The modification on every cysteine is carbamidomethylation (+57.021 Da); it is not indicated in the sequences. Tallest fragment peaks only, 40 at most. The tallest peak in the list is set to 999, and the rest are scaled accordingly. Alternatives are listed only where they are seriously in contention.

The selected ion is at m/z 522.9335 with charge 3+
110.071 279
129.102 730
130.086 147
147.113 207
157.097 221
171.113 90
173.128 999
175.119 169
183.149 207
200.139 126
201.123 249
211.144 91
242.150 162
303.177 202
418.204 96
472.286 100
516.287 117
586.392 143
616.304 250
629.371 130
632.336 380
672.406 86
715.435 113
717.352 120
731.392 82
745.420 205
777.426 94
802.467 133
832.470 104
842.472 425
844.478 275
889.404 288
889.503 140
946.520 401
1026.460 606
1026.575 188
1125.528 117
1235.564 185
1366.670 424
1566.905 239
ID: SLLQVHGDTPTDGAR (almost certain, 99%)
Molecular formula: C65H107N21O24
Error: -0.7 ppm
Matched intensity: 43%
Cleavages seen: 9 of 14
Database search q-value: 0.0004
Measured neutral mass: 1565.779 Da
Residues whose order the peaks leave open: S1-L2, L3-Q4, G7-D8, P10-T11, G13-A14
Assignments: [(173.13, "a2"), (1026.46, "y10"), (1366.67, "y13"), (889.40, "y9"), (110.07, "imm. H"), (616.30, "y6"), (201.12, "b2"), (303.18, "y3"), (175.12, "y1"), (242.15, "internal-LQ"), (717.35, "y7"), (1125.53, "y11"), (418.20, "y4")]

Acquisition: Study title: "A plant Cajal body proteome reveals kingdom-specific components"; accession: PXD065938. Biological source: Nicotiana benthamiana. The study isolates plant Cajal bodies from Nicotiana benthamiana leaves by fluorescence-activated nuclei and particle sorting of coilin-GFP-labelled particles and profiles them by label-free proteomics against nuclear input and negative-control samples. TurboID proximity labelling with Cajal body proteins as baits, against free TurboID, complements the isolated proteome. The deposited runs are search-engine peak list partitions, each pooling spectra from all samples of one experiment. The sample: material: leaf nuclear fractions and isolated Cajal bodies; extract: fluorescence-activated sorted nuclei and particles, crosslink reversed; method: label-free, Orbitrap Exploris 480, top20 HCD; pooled peak list. Proteins were proteolysed with trypsin. The software merged each recognised isotope cluster into one peak at charge 1.